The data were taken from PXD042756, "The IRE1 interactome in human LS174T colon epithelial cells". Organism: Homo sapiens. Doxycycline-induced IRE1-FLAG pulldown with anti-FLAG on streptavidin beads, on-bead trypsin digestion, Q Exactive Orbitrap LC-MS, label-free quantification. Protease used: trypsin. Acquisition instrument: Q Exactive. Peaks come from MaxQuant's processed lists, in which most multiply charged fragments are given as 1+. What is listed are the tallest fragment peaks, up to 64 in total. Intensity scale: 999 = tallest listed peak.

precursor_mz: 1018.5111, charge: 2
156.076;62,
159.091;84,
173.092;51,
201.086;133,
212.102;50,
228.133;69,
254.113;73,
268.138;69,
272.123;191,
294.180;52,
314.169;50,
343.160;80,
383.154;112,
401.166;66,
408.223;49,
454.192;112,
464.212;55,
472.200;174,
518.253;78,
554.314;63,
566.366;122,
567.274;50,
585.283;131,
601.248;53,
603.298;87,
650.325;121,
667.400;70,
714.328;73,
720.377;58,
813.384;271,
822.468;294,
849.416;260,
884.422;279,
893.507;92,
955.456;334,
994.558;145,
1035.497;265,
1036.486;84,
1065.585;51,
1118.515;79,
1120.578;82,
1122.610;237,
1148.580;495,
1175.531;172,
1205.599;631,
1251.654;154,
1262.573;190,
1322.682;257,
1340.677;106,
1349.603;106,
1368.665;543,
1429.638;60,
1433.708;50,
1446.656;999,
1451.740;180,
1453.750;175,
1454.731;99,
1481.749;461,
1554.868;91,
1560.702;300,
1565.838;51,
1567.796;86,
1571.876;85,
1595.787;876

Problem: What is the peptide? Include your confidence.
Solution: {"EAAEAIEAEGATAPLTELLH": "very strong, 99%"}

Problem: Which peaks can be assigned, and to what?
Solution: 156.08 [y1], 173.09 [a2], 201.09 [b2], 254.11 [b3-18], 272.12 [b3], 314.17 [EAI internal], 343.16 [AAEA internal], 383.15 [b4-18], 401.17 [b4], 454.19 [b5-18], 472.20 [b5], 554.31 [PLTEL internal], 567.27 [b6-18], 585.28 [b6], 667.40 [PLTELL internal], 714.33 [b7], 822.47 [y7], 893.51 [y8], 994.56 [y9], 1065.59 [y10], 1122.61 [y11], 1251.65 [y12], 1322.68 [y13], 1433.71 [y14-18], 1451.74 [y14]

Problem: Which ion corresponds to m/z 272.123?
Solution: At m/z 272.123: b3, corresponding to the first 3 residues (EAA), charge 1+.